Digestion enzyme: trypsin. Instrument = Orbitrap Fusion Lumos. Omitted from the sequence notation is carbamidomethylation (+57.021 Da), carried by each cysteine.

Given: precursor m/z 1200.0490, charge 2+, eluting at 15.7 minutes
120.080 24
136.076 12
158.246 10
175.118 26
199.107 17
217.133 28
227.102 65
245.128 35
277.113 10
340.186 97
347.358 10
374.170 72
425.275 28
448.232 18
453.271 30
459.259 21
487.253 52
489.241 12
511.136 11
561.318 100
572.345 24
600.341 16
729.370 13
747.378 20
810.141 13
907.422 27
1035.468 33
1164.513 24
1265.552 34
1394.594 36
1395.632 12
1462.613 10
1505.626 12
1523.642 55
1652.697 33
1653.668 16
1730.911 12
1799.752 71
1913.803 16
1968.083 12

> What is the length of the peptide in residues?
It has 19 residues.

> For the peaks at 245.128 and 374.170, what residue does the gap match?
The residue matching the gap of 129.042 is glutamate (E), residue mass 129.043.

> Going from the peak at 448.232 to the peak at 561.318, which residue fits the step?
The gap is 113.086, which matches leucine or isoleucine (L/I), residue mass 113.084.

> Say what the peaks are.
y1 +R 175.12 | y3 +CL 448.23 | y4 +L 561.32 | y6 +AD 747.38 | y8 +QC 1035.47 | y9 +E 1164.51 | y10 +T 1265.55 | y11 +E 1394.59 | y12 +E 1523.64 | y14 +FE 1799.75 | b2 +FP 245.13 | b3 +E 374.17 | b4 +L 487.25 | b5 +L 600.34 | b13 1652.70 | y6-18 729.37 | y12-18 1505.63 | a2 217.13 | a4 459.26 | a5 572.35 | internal PE-28 199.11 | internal PE 227.10 | internal PEL 340.19 | internal PELL 453.27 | Imm-F 120.08

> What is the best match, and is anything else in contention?
FPELLFEEETEQCADLCLR (0.99)

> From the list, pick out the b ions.
b2, b3, b4, b5 and b13.